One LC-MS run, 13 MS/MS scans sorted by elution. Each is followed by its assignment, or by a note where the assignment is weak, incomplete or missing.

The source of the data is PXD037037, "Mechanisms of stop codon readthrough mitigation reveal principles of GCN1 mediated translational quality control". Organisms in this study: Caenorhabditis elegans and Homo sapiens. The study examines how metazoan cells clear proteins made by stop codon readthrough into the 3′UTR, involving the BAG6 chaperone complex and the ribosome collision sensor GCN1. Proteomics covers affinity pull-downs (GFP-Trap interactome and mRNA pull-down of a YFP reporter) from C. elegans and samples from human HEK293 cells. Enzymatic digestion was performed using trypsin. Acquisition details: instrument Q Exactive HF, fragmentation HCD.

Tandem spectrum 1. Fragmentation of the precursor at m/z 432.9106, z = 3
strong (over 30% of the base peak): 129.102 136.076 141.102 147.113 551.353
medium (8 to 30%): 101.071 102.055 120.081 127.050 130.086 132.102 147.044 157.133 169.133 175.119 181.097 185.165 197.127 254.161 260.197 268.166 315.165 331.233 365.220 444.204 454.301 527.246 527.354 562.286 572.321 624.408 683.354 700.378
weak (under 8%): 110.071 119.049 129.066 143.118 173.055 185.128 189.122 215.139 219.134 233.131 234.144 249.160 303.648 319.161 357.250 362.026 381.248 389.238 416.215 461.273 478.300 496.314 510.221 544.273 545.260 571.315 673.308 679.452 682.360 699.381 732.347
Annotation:
mz,ion
147.113,y1 +K
260.197,y2 +L
331.233,y3 +A
527.354,y5 +PV
624.408,y6 +P
315.165,b2 +K(cam)E
444.204,b3 +E
545.260,b4 +T
673.308,b5 +Q
129.102,y1-H2O
130.086,y1-NH3
527.246,b4-H2O
416.215,a3
268.166,int PVA
365.220,int PPVA
381.248,int PVAL
478.300,int PPVAL
101.071,immonium Q
102.055,immonium E
Peptide: K(cam)EETQPPVALK 60% or KE(cam)ETQPPVALK 10% or (cam)-KEETQPPVALK 5%

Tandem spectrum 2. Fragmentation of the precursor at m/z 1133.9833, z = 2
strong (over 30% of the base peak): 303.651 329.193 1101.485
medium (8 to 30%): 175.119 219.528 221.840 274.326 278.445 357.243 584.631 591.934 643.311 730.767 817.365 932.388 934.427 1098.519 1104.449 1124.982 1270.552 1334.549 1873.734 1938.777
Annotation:
mz,ion
175.119,y1 +R
329.193,y3 +GP
643.311,y6 +AQD
1334.549,y13
817.365,b7
932.388,b8 +D
1104.449,b10 +GD
1098.519,y11-CH4SO
1270.552,y13-CH4SO
1124.982,precursor-NH3++
Peptide: SSRLEEDDGDVAM(ox)SDAQDGPR isolated at M+1 90%
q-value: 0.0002
Residues whose order the peaks leave open: S1-D7, G9-D10, V11-D15, A16-D18, G19-P20

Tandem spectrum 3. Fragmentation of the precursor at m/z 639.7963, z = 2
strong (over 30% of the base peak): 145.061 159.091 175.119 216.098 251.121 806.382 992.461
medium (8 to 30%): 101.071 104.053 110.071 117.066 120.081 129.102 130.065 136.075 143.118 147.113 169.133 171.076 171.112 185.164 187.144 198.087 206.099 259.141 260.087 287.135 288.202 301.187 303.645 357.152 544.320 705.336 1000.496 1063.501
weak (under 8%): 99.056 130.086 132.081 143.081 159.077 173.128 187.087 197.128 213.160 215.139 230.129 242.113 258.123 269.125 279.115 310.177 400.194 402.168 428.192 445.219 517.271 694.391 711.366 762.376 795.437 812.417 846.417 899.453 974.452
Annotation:
mz,ion
175.119,y1 +R
288.202,y2 +L
705.336,y5 +C(cam)QQ(deam)
806.382,y6 +T
992.461,y7 +W
1063.501,y8 +A
145.061,b2 +SG
216.098,b3 +A
287.135,b4 +A
974.452,y7-H2O
198.087,b3-H2O
269.125,b4-H2O
117.066,a2
259.141,a4
143.081,int AA
230.129,int AW-CO
258.123,int AW
101.071,immonium Q
159.091,immonium W
Peptide: SGAAWTC(cam)QQ(deam)LR 55% or SGAAWTC(cam)Q(deam)QLR 45%

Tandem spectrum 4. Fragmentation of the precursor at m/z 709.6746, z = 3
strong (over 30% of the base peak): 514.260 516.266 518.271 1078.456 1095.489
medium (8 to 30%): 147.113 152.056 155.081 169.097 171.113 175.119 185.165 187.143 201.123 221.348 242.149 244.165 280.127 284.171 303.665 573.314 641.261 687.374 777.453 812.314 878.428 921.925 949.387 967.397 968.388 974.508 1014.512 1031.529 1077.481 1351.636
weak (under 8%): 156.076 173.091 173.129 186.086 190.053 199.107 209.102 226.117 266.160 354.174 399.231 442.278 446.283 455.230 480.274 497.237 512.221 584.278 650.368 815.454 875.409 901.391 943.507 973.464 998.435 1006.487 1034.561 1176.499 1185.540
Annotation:
mz,ion
147.113,y1 +K
284.171,y2 +H
584.278,y5 +EGN
901.391,y8 +MGE
998.435,y9 +P
1095.489,y10 +P
399.231,b3 +RLE
514.260,b4 +D
1031.529,b8
516.266,b8++
921.925,b16++
266.160,y2-H2O
1077.481,y10-H2O
1078.456,y10-NH3
497.237,b4-NH3
518.271,int DFRV
641.261,int PPMGEE
Peptide: RLEDFRVDPPMGEEGNHK isolated at M+1 99%
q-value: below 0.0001
Residues whose order the peaks leave open: R1-E3, F5-D8, M11-E13, E14-N16

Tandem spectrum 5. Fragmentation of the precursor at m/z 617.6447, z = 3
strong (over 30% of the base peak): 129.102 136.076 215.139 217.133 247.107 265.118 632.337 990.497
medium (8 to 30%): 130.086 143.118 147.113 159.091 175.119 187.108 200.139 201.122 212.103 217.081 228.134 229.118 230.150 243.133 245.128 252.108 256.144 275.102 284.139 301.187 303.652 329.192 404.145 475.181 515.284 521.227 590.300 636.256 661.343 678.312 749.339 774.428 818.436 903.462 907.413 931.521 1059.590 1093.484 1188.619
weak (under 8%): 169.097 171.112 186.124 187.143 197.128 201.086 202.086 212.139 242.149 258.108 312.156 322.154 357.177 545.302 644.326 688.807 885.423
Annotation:
mz,ion
175.119,y1 +R
545.302,y4 +EQI
632.337,y5 +S
818.436,y6 +K(cm)
931.521,y7 +L
1059.590,y8 +Q
1188.619,y9 +E
275.102,b2-H2O
404.145,b3-H2O
475.181,b4-H2O
265.118,a2
242.149,int AAV
357.177,int VEQ
515.284,int QLK(cm)S
136.076,immonium Y
Peptide: EYEAAVEQLK(cm)SEQIR 75%

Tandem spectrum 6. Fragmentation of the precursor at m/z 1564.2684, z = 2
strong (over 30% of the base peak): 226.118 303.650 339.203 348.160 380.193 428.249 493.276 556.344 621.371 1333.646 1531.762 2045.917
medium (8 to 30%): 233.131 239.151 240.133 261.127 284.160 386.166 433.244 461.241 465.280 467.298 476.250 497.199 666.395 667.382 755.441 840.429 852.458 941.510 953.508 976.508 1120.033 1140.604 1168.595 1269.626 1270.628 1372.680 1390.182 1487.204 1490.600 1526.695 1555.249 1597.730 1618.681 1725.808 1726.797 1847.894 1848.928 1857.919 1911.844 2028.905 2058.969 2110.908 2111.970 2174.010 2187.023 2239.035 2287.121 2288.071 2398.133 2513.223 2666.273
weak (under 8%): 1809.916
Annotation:
mz,ion
428.249,y4
556.344,y5 +K
755.441,y7 +AQ
941.510,y9 +GE
1140.604,y11 +AQ
1269.626,y12 +E
2045.917,y18
2174.010,y19 +K
2287.121,y20 +L
2666.273,y24
1333.646,y24++
1390.182,y25++ +I
348.160,b3 +TVM(ox)
461.241,b4 +I
840.429,b8
953.508,b9 +L
1857.919,b16
667.382,y6-NH3
2028.905,y18-NH3
2398.133,y21-NH3
284.160,b3-CH4SO
433.244,a4
1531.762,precursor-CH4SO++
1555.249,precursor-NH3++
339.203,int PQL
380.193,int PGPQ
386.166,int EAQG
467.298,int PQLK
493.276,int PGPQL
621.371,int PGPQLK
1270.628,y12 isotope
Peptide: TVM(ox)IPGPQLKPEEEYEEAQGEAQKPQLA isolated at M+1 90%
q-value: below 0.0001
Residues whose order the peaks leave open: T1-M3, P5-Q8, P11-E16, A18-Q19, G20-E21, A22-Q23, P25-A28

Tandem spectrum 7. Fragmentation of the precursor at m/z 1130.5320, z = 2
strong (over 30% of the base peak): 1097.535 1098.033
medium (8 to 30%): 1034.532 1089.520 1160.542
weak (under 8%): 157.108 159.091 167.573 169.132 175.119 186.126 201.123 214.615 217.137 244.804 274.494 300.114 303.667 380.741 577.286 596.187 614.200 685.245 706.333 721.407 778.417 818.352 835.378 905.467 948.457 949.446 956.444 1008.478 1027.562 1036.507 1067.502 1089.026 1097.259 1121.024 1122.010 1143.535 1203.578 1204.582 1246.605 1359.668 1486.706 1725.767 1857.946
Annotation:
mz,ion
175.119,y1 +R
721.407,y6
577.286,b4
706.333,b5 +E
835.378,b6 +E
948.457,b7 +I
1160.542,b9 +PD
157.108,y1-H2O
1034.532,y9-CH4SO
1246.605,y11-CH4SO
300.114,b2-NH3
818.352,b6-NH3
1097.535,precursor-CH4SO++
1121.024,precursor-NH3++
1098.033,precursor-CH4SO++ isotope
Peptide: RC(cam)FIEEIPDETM(ox)VIGNYR isolated at M+2 90%
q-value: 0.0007
Residues whose order the peaks leave open: R1-I4, P8-D9, E10-M12, V13-Y17

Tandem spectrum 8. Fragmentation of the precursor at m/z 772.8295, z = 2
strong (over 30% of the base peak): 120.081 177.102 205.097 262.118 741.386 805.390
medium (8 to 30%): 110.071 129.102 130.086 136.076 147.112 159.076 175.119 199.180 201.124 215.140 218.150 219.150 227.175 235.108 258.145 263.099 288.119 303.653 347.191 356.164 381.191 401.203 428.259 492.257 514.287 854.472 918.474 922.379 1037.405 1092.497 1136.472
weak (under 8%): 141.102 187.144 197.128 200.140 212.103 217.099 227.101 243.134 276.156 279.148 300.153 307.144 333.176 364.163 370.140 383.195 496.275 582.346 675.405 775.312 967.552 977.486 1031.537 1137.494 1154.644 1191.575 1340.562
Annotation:
mz,ion
147.112,y1 +K
218.150,y2 +A
333.176,y3 +D
775.312,y7
922.379,y8 +F
1037.405,y9 +D
1136.472,y10 +V
1340.562,y12 +GF
205.097,b2 +GF
262.118,b3 +G
129.102,y1-H2O
130.086,y1-NH3
200.140,y2-H2O
201.124,y2-NH3
177.102,a2
120.081,immonium F
Peptide: GFGFVDFN(-nh3)SEEDAK 70%

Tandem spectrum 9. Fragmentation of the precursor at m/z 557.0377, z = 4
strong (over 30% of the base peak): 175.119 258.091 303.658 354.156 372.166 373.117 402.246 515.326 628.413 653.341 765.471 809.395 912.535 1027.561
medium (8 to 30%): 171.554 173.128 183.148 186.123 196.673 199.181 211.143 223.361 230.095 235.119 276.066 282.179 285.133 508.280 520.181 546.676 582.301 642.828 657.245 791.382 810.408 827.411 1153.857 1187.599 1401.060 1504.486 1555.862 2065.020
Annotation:
mz,ion
175.119,y1 +R
402.246,y3 +NL
515.326,y4 +L
628.413,y5 +L
765.471,y6 +H
912.535,y7 +F
1027.561,y8 +D
1187.599,y9 +C(cam)
642.828,y10++ +P
372.166,b3 +SFH
582.301,b5 +PL
653.341,b6 +A
827.411,b8 +SS
354.156,b3-H2O
809.395,b8-H2O
183.148,int PL-CO
211.143,int PL
230.095,int PC(cam)-CO
235.119,int HP
258.091,int PC(cam)
276.066,int C(cam)D
282.179,int PLA
285.133,int FH
373.117,int PC(cam)D
657.245,int PC(cam)DFH
Peptide: SFHPLASSLPC(cam)DFHLLNLR isolated at M+1 99%
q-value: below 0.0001
Residues whose order the peaks leave open: S1-H3, P4-L5, N17-L18

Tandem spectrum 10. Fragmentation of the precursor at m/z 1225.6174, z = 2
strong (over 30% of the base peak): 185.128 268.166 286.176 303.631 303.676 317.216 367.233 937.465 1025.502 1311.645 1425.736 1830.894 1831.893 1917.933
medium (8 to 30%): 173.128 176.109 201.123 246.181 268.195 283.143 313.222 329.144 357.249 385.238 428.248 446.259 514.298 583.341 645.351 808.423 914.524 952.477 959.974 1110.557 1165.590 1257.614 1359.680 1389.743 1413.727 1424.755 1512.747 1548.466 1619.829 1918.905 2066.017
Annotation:
mz,ion
246.181,y2 +VK
317.216,y3 +A
446.259,y4 +E
645.351,y6 +AQ
808.423,y7 +Y
937.465,y8 +E
1311.645,y11 +FQV
1424.755,y12 +L
1830.894,y16
1917.933,y17 +S
185.128,b2 +AI
286.176,b3 +T
385.238,b4 +V
1025.502,b10
1413.727,b13 +LFQ
428.248,y4-H2O
268.166,b3-H2O
367.233,b4-H2O
514.298,b5-H2O
357.249,a4
173.128,int TV-CO
201.123,int TV
329.144,int AQE
1831.893,y16 isotope
Peptide: AITVFSPDGHLFQVEYAQEAVK isolated at M+1 80% or AITVFSPDGHLFQ(deam)VEYAQEAVK 10%

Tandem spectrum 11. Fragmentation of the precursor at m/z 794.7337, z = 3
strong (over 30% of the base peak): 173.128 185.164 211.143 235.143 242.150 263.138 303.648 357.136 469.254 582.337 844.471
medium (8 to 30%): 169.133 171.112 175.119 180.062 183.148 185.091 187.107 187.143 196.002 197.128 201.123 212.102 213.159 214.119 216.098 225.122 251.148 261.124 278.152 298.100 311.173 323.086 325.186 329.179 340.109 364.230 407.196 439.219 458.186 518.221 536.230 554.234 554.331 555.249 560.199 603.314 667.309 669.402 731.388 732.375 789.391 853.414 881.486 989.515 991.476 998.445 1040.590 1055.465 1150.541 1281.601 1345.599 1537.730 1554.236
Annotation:
mz,ion
278.152,y2 +MK
407.196,y3 +E
554.234,y4 +M(ox)
667.309,y5 +L
853.414,y7 +SV
1055.465,y9 +SD
1537.730,y14
263.138,b2 +VY
731.388,b6
844.471,b7 +I
1040.590,b9 +PV
261.124,y2-NH3
603.314,y5-CH4SO
991.476,y9-CH4SO
555.249,y10-NH3++
235.143,a2
325.186,int PVQ
469.254,int AFLH
Peptide: VYAFLHIPVQSASDSVLM(ox)EMK isolated at M+1 98%
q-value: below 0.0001
Residues whose order the peaks leave open: V1-Y2, A3-H6, P8-V9, Q10-A12, S13-D14, S15-V16, M20-K21

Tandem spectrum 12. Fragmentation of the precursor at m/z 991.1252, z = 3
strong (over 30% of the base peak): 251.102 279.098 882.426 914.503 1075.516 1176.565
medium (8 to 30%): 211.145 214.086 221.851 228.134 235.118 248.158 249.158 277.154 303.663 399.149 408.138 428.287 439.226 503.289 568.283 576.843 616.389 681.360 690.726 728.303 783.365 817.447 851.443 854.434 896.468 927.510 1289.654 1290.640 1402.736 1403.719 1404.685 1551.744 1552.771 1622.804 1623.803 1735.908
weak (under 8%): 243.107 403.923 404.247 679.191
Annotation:
mz,ion
503.289,y5
616.389,y6 +L
1075.516,y10
1176.565,y11 +T
1289.654,y12 +L
1402.736,y13 +I
1622.804,y15 +GY
1735.908,y16 +L
279.098,b2 +DY
408.138,b3 +E
251.102,a2
1623.803,y15 isotope
Peptide: DYEFM(ox)WNPHLGYILTC(cam)PSN(deam)LGTGLR 45%

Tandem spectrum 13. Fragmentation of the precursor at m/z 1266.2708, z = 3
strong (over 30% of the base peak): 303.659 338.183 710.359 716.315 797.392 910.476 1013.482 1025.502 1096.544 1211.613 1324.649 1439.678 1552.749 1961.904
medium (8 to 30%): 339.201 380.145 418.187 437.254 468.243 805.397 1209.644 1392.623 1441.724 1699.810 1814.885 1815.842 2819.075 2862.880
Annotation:
mz,ion
338.183,y2 +YR
437.254,y3 +V
710.359,y5 +C(cam)L
797.392,y6 +S
910.476,y7 +L
1025.502,y8 +D
1096.544,y9 +A
1209.644,y10 +L
1324.649,y11 +D
1439.678,y12 +D
1552.749,y13 +I
1699.810,y14 +F
1814.885,y15 +D
1961.904,y16 +F
418.187,b3 +RM(ox)N
716.315,b6 +PNS
1013.482,b9 +PSI
1392.623,b12 +TYD
1815.842,b16-H2O
380.145,int TYD
Peptide: RM(ox)NPNSPSITYDISQLFDFIDDLADLSC(cam)LVYR isolated at M+2 95%
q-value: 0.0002
Residues whose order the peaks leave open: R1-N3, P4-S6, P7-I9, T10-D12, I13-L16, C28-L29, Y31-R32